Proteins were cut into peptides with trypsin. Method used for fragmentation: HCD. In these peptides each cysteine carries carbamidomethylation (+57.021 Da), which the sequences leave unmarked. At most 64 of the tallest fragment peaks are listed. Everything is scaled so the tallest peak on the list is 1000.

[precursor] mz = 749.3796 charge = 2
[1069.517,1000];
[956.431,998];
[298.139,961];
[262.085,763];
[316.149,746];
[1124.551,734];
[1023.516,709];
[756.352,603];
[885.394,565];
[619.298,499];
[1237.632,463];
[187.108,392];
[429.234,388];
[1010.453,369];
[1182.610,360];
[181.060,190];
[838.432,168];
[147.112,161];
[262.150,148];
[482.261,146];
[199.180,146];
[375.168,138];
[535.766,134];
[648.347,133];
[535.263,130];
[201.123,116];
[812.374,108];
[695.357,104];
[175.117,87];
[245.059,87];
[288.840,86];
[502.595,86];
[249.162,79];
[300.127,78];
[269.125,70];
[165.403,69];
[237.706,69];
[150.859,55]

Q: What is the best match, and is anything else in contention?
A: DSIILAEHGSWNR, probability 99%

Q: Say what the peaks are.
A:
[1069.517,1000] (y9);
[956.431,998] (y8);
[298.139,961] (b3-H2O);
[262.085,763] (?);
[316.149,746] (b3);
[1124.551,734] (?);
[1023.516,709] (b10);
[756.352,603] (y6);
[885.394,565] (y7);
[619.298,499] (y5);
[1237.632,463] (?);
[187.108,392] (?);
[429.234,388] (b4);
[1010.453,369] (?);
[1182.610,360] (y10);
[181.060,190] (?);
[838.432,168] (?);
[147.112,161] (?);
[262.150,148] (?);
[482.261,146] (?);
[199.180,146] (?);
[375.168,138] (?);
[535.766,134] (y9 2+ iso1);
[648.347,133] (y11 2+);
[535.263,130] (y9 2+);
[201.123,116] (int(SI));
[812.374,108] (?);
[695.357,104] (?);
[175.117,87] (y1);
[245.059,87] (?);
[288.840,86] (?);
[502.595,86] (?);
[249.162,79] (?);
[300.127,78] (?);
[269.125,70] (?);
[165.403,69] (?);
[237.706,69] (?);
[150.859,55] (?)

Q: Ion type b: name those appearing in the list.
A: b3, b4 and b10.

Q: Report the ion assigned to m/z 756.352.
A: That peak, m/z 756.352, is y6: the last 6 residues (HGSWNR), charge 1+.

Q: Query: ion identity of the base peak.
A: The ion y9 gives the peak at m/z 1069.517; it corresponds to the last 9 residues (LAEHGSWNR), charge 1+.